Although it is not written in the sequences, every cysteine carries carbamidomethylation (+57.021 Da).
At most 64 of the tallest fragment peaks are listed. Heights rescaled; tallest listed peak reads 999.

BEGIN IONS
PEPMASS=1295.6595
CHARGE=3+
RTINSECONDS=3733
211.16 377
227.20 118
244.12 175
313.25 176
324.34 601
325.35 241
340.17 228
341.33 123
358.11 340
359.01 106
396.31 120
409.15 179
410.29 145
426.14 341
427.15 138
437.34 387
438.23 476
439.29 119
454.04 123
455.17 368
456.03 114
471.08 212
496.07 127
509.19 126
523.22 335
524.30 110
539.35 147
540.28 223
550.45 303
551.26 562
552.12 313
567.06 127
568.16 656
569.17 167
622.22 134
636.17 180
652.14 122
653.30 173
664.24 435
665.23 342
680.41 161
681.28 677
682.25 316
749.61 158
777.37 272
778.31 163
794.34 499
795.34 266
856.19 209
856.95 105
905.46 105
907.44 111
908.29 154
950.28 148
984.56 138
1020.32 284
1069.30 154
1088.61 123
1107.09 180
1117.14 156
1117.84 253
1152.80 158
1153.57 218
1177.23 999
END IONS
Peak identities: 244.12: b3 or y2-H2O; 358.11: b4; 359.01: b4 13C; 455.17: b5; 456.03: b5 13C; 568.16: b6; 569.17: b6 13C; 653.30: a7; 664.24: b7-NH3; 681.28: b7; 682.25: b7 13C; 777.37: b8-NH3; 778.31: b8-NH3 13C; 794.34: b8; 795.34: b8 13C; 905.46: y15++; 907.44: b9; 984.56: y17++; 1020.32: y18++; 1088.61: y19++; 1117.14: y20++; 1152.80: y21++
Proposed peptide: GDANPILLIDEDDVTAGHAASVGRVDPIQLYYLMSR, probability 90%
Elemental formula: C170H270N46O56S; Theoretical neutral mass: 3883.9415 Da; Bonds covered: 12 of 35; Protein match: Iron-sulfur cluster assembly protein SufD (sufD, O32165); Position in protein: 361-396; Species: Bacillus subtilis; Precursor neutral mass: 3883.957 Da; Residues the ladder does not order: G1-N4, D10-T15, A20-S21, V22-R36

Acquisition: The sample originates from Bacillus subtilis subsp. subtilis NCIB 3610 = ATCC 6051 = DSM 10. The sample: strain: NCIB 3610; material: pellicle biofilm cells; time: 28 h. Digestion protease: trypsin. Fragmentation was done with HCD. The fragment scans are low resolution (about ±0.5 m/z).